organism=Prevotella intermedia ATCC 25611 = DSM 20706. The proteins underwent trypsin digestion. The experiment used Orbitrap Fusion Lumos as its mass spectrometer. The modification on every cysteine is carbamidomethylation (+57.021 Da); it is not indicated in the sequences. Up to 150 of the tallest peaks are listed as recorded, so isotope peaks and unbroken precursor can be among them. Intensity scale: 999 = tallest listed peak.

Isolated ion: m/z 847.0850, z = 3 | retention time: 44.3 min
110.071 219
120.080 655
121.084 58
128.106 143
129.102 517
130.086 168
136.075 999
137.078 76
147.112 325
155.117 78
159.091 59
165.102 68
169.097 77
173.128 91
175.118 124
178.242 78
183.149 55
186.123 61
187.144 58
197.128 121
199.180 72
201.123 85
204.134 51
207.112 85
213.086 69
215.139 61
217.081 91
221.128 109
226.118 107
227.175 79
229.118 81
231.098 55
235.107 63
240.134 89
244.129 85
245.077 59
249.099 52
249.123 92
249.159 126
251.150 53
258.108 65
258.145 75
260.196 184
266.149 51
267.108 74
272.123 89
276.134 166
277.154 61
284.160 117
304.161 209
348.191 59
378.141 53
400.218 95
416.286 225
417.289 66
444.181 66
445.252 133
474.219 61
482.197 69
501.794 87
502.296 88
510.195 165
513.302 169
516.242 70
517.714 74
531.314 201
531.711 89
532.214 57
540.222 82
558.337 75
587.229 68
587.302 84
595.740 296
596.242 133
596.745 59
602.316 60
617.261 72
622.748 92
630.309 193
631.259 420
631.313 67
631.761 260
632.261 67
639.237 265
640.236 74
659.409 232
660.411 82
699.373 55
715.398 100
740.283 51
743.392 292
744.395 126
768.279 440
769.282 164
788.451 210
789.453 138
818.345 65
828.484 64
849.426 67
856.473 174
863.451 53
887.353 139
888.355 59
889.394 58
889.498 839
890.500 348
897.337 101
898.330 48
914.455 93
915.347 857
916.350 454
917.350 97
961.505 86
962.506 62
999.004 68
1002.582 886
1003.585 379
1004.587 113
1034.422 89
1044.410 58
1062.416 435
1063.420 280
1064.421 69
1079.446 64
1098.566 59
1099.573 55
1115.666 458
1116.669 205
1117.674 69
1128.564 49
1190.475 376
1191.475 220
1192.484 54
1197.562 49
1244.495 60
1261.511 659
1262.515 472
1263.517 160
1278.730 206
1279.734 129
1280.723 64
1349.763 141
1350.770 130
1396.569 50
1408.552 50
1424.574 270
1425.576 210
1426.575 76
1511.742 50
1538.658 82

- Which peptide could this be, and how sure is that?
  DEQHEEFFQAYIITEKDGVIK
Confidence: confident, 99%
Competing matches: n/a

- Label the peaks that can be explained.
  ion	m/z
imm. H	110.07
imm. F	120.08
imm. F iso1	121.08
y1-H2O	129.10
y1-NH3	130.09
imm. Y	136.08
imm. Y iso1	137.08
y1	147.11
int. IT-CO	187.14
int. IT-H2O	197.13
int. II-CO	199.18
int. AY-CO	207.11
int. TE-H2O	213.09
int. IT	215.14
a2	217.08
int. II	227.18
int. TE	231.10
int. AY	235.11
int. EK-H2O	240.13
int. KD	244.13
b2	245.08
int. HE-H2O	249.10
int. YI-CO	249.16
int. EQ	258.11
int. EK	258.15
y2	260.20
int. HE	267.11
int. DGV	272.12
int. FQ	276.13
int. YI	277.15
int. AYI	348.19
int. KDGV	400.22
y4	416.29
y4 iso1	417.29
y8^2	445.25
int. TEKD	474.22
a4	482.20
y9^2	501.79
y9^2 iso1	502.30
b4	510.20
y5-H2O	513.30
y5	531.31
b8^2	531.71
b8^2 iso1	532.21
y10^2	558.34
b9-NH3^2	587.23
b9^2	595.74
b9^2 iso1	596.24
b9^2 iso2	596.75
b10-NH3^2	622.75
b10^2	631.26
b10^2 iso1	631.76
b10^2 iso2	632.26
b5	639.24
b5 iso1	640.24
y6	659.41
y6 iso1	660.41
a6	740.28
b6	768.28
b6 iso1	769.28
y7	788.45
y7 iso1	789.45
a7	887.35
a7 iso1	888.36
y8	889.50
y8 iso1	890.50
b7-H2O	897.34
b7	915.35
b7 iso1	916.35
b7 iso2	917.35
y9	1002.58
y9 iso1	1003.59
y9 iso2	1004.59
a8	1034.42
b8-H2O	1044.41
b8	1062.42
b8 iso1	1063.42
b8 iso2	1064.42
y10	1115.67
y10 iso1	1116.67
y10 iso2	1117.67
b9	1190.48
b9 iso1	1191.48
b9 iso2	1192.48
b10-NH3	1244.50
b10	1261.51
b10 iso1	1262.52
b10 iso2	1263.52
y11	1278.73
y11 iso1	1279.73
y12	1349.76
y12 iso1	1350.77
b11	1424.57
b11 iso1	1425.58
b11 iso2	1426.58